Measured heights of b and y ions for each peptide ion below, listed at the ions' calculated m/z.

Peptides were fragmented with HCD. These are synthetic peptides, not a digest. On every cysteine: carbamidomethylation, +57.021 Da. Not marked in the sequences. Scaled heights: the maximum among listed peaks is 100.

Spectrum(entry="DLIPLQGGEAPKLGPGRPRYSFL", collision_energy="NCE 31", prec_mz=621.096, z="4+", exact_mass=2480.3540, msms=[(132.102, 5, "y1"), (229.118, 43, "b2"), (279.170, 1, "y2"), (342.202, 10, "b3"), (496.621, 1, "y13+++"), (520.300, 2, "y14+++"), (546.801, 1, "y9++"), (575.312, 2, "y10++"), (601.328, 8, "y17+++"), (631.854, 2, "y11++"), (644.015, 21, "y18+++"), (681.709, 10, "y19+++"), (685.367, 2, "y5"), (695.901, 1, "y12++"), (714.060, 100, "y20+++"), (744.428, 6, "y13++"), (751.755, 10, "y21+++"), (772.428, 1, "b16++"), (779.946, 5, "y14++"), (782.420, 1, "y6"), (844.468, 2, "y15++"), (872.978, 4, "y16++"), (901.489, 29, "y17++"), (965.518, 24, "y18++"), (1022.060, 5, "y19++")])

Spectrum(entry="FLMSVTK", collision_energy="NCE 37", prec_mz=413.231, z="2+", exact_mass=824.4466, msms=[(147.113, 79, "y1"), (248.160, 100, "y2"), (261.160, 16, "b2"), (347.229, 18, "y3"), (434.261, 25, "y4"), (565.301, 26, "y5"), (678.385, 4, "y6")])

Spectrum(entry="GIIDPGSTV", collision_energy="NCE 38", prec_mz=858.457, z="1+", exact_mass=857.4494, msms=[(118.086, 3, "y1"), (171.113, 31, "b2"), (219.134, 24, "y2"), (284.197, 8, "b3"), (306.166, 9, "y3"), (363.187, 3, "y4"), (399.224, 4, "b4"), (460.240, 100, "y5"), (496.277, 1, "b5"), (553.298, 2, "b6"), (575.267, 5, "y6"), (640.330, 2, "b7"), (741.378, 1, "b8")])

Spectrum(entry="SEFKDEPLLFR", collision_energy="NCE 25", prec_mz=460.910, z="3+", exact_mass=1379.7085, msms=[(175.119, 7, "y1"), (217.082, 37, "b2"), (218.139, 5, "y3++"), (246.626, 1, "b4++"), (274.681, 1, "y4++"), (304.140, 1, "b5++"), (322.187, 37, "y2"), (323.208, 26, "y5++"), (364.150, 2, "b3"), (368.661, 5, "b6++"), (417.187, 28, "b7++"), (435.271, 100, "y3"), (473.729, 1, "b8++"), (492.245, 4, "b4"), (509.290, 9, "y8++"), (530.271, 1, "b9++"), (548.355, 24, "y4"), (582.824, 45, "y9++"), (607.272, 4, "b5"), (645.408, 18, "y5"), (647.346, 3, "y10++"), (736.315, 27, "b6"), (774.451, 3, "y6"), (833.368, 6, "b7"), (889.478, 11, "y7"), (946.452, 7, "b8"), (1017.573, 1, "y8"), (1059.536, 1, "b9")])

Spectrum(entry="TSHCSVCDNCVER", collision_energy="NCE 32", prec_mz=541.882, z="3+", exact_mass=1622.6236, msms=[(175.119, 55, "y1"), (304.162, 82, "y2"), (326.146, 20, "b3"), (336.642, 14, "b6++"), (403.230, 93, "y3"), (476.684, 19, "y7++"), (486.177, 16, "b4"), (531.192, 8, "b9++"), (563.261, 100, "y4"), (573.209, 53, "b5"), (611.208, 8, "b10++"), (672.277, 53, "b6"), (677.304, 86, "y5"), (761.795, 9, "y12++"), (792.331, 86, "y6"), (832.308, 17, "b7"), (947.335, 10, "b8"), (952.361, 78, "y7"), (1061.378, 11, "b9")])

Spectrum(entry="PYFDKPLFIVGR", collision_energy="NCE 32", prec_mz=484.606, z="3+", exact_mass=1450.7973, msms=[(175.119, 7, "y1"), (222.650, 1, "y4++"), (232.140, 10, "y2"), (261.123, 21, "b2"), (331.209, 33, "y3"), (374.687, 6, "b6++"), (401.253, 10, "y7++"), (408.192, 5, "b3"), (431.229, 3, "b7++"), (444.293, 38, "y4"), (465.300, 16, "y8++"), (504.763, 1, "b8++"), (522.814, 4, "y9++"), (523.219, 8, "b4"), (591.361, 56, "y5"), (596.348, 17, "y10++"), (651.314, 5, "b5"), (677.880, 23, "y11++"), (704.445, 17, "y6"), (801.498, 100, "y7"), (861.451, 1, "b7"), (929.593, 5, "y8"), (1008.519, 2, "b8"), (1044.620, 10, "y9")])

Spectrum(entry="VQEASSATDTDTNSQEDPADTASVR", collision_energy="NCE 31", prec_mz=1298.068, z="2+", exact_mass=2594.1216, msms=[(175.119, 15, "y1"), (228.134, 24, "b2"), (274.187, 6, "y2"), (357.177, 18, "b3"), (361.219, 20, "y3"), (428.214, 10, "b4"), (432.257, 13, "y4"), (515.246, 5, "b5"), (533.304, 38, "y5"), (602.278, 3, "b6"), (638.294, 1, "y12++"), (648.331, 14, "y6"), (673.315, 5, "b7"), (719.368, 3, "y7"), (774.363, 4, "b8"), (816.421, 100, "y8"), (889.390, 3, "b9"), (931.448, 24, "y9"), (990.437, 2, "b10"), (1060.491, 13, "y10"), (1105.464, 2, "b11"), (1188.549, 8, "y11"), (1206.512, 1, "b12"), (1275.581, 14, "y12"), (1320.555, 1, "b13"), (1389.624, 10, "y13"), (1407.587, 2, "b14"), (1490.672, 11, "y14"), (1605.699, 7, "y15"), (1664.688, 1, "b16"), (1706.746, 6, "y16"), (1779.715, 1, "b17"), (1821.773, 5, "y17"), (1922.821, 5, "y18"), (1993.858, 2, "y19")])

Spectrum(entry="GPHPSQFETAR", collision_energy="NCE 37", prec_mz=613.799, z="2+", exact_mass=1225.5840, msms=[(155.081, 5, "b2"), (175.119, 11, "y1"), (246.156, 1, "y2"), (292.140, 26, "b3"), (347.204, 7, "y3"), (468.233, 3, "y8++"), (476.246, 3, "y4"), (536.762, 2, "y9++"), (623.315, 5, "y5"), (751.373, 5, "y6"), (838.405, 15, "y7"), (935.458, 100, "y8"), (1072.517, 10, "y9")])

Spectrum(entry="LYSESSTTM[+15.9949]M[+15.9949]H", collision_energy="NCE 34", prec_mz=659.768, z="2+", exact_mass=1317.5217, msms=[(156.077, 35, "y1"), (277.155, 100, "b2"), (303.112, 41, "y2"), (326.625, 1, "y5++"), (364.187, 30, "b3"), (413.657, 3, "y7++"), (450.148, 34, "y3"), (493.229, 3, "b4"), (521.694, 1, "y9++"), (551.195, 36, "y4"), (580.261, 2, "b5"), (603.226, 3, "y10++"), (652.243, 32, "y5"), (739.275, 35, "y6"), (826.307, 53, "y7"), (955.350, 12, "y8"), (1042.382, 58, "y9"), (1205.445, 5, "y10")])

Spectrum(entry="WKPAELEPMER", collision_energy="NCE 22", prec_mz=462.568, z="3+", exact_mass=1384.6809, msms=[(175.119, 5, "y1"), (266.631, 56, "y4++"), (304.162, 2, "y2"), (306.661, 2, "b5++"), (315.182, 4, "b2"), (363.203, 8, "b6++"), (387.694, 1, "y6++"), (427.724, 17, "b7++"), (435.202, 4, "y3"), (476.250, 1, "b8++"), (483.271, 1, "b4"), (532.255, 100, "y4"), (536.261, 5, "y9++"), (600.308, 3, "y10++"), (606.292, 1, "b10++"), (612.314, 12, "b5"), (661.297, 9, "y5"), (725.398, 11, "b6"), (774.381, 2, "y6"), (854.441, 10, "b7")])

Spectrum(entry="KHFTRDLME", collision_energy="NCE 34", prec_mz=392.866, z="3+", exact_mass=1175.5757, msms=[(148.060, 100, "y1"), (266.161, 10, "b2"), (279.101, 5, "y2"), (393.206, 63, "b6++"), (413.230, 12, "b3"), (449.748, 48, "b7++"), (515.269, 8, "b8++"), (670.378, 2, "b5"), (764.361, 13, "y6"), (785.405, 13, "b6"), (898.489, 7, "b7")])